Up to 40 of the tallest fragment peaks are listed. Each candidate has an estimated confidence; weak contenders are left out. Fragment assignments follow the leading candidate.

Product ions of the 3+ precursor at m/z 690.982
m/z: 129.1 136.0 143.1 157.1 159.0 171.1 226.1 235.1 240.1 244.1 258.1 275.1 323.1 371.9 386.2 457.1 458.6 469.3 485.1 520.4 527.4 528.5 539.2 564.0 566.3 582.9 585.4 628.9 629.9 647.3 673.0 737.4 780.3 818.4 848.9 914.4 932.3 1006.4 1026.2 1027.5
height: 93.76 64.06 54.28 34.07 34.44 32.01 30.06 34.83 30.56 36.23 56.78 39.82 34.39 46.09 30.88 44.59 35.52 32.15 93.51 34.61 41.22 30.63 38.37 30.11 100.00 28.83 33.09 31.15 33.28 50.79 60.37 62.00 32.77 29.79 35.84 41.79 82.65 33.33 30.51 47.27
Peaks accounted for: no assignments
Proposed sequence: unidentified
Measured neutral mass: 2069.924 Da

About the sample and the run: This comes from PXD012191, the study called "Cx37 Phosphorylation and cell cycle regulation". Sampled organism(s): Mus musculus. Cx37 immunoprecipitated (anti-V5 or anti-Cx37), SDS-PAGE, Coomassie band excised, in-gel trypsin digestion, C18 desalting; nanoLC on 50 cm EASY-Spray C18, positive ESI, Orbitrap Fusion Lumos MS/MS. Recorded on Orbitrap Fusion Lumos. The fragment scans are low resolution (about ±0.5 m/z).